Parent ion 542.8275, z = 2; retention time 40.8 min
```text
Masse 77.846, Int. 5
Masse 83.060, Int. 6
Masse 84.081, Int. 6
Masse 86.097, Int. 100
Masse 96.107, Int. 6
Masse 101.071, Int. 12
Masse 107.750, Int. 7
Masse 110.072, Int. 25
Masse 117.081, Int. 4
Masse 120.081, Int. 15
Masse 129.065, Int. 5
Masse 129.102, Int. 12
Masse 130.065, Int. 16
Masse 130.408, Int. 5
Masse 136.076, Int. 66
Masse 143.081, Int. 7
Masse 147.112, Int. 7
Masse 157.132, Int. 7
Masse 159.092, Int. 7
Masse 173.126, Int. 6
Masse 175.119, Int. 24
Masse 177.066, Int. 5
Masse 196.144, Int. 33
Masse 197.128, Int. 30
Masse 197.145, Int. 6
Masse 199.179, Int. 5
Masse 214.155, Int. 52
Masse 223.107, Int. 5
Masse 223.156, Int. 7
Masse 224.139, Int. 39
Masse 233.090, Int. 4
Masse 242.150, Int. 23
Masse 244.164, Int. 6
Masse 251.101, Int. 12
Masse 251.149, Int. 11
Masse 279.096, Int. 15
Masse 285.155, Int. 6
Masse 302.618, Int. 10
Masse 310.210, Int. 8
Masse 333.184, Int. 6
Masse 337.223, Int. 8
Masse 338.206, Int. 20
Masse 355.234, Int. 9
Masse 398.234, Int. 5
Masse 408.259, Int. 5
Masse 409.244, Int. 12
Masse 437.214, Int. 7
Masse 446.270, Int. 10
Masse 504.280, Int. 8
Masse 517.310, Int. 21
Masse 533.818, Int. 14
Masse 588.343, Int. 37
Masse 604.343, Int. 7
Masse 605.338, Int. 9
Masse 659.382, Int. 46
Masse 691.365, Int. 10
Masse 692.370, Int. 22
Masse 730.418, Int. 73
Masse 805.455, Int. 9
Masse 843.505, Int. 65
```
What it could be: {"QLIAAAAIGTR": "99%"}
Modified residues: none
Precursor error: +0.4 ppm
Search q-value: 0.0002
Source protein: Inosine-5'-monophosphate dehydrogenase (ASPBRDRAFT_42584, A0A1L9UMC6)
Location: 171-181
Organism: Aspergillus brasiliensis
Neutral mass: 1083.640 Da
What each peak is: 86.097 immonium L/I | 730.418 y8 | 843.505 y9 | 214.155 a2 | 659.382 y7 | 224.139 b2-H2O | 588.343 y6 | 175.119 y1 | 242.150 b2 | 517.310 y5 | 338.206 b3-NH3 | 533.818 parent-H2O++ | 409.244 b4-NH3 | 101.071 a1 | 446.270 y4 | 355.234 b3 | 337.223 b3-H2O | 143.081 internal AA | 285.155 internal AAAA | 333.184 y3 | 408.259 b4-H2O

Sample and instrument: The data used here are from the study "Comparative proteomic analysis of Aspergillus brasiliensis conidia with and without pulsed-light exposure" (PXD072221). Origin (species): Aspergillus brasiliensis CBS 101740. Sample details: strain: CBS 101740; material: conidia; treatment: pulsed light; dose: 1.24 J/cm2. Digestion was done with trypsin. MS instrument: Q Exactive HF.